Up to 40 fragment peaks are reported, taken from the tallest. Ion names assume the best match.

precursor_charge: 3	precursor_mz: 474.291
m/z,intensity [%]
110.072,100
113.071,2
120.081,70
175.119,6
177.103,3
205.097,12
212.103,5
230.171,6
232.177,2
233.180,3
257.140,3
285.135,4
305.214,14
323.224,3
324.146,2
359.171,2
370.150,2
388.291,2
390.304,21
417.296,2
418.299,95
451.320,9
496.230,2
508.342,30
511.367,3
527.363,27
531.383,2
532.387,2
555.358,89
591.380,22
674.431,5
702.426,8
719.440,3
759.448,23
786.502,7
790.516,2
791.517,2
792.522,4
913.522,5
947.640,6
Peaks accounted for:
110.072,H immonium
418.299,b1
555.358,b2
120.081,F immonium
508.342,y2
527.363,a2
759.448,b4
591.380,y3
390.304,a1
305.214,whole tag
205.097,internal FG
451.320,y1
702.426,b3
212.103,internal GAT(-18.01)
674.431,a3
913.522,b6
285.135,internal HF
257.140,internal HF-CO
177.103,internal FG-CO
719.440,y5
359.171,internal FGAT(-18.01)
Proposed peptide: (+304.21)-IHFGAT(-18.01)GK(+304.21)
Certainty: probable, 90%
Modifications: a TMTpro tag on the N-terminus, dehydration on T6 and a TMTpro tag on K8; Formula: C54[13C]14H107N13[15N]4O15; Calculated monoisotopic mass: 1419.8484 Da; Neutral mass: 1419.851 Da

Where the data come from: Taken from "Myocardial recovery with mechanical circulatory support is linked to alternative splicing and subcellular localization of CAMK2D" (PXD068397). The material is from Homo sapiens. Protein digestion was performed with trypsin. Instrument of acquisition: Q Exactive HF-X. Charge deconvolution was applied to those fragments whose charge was readable.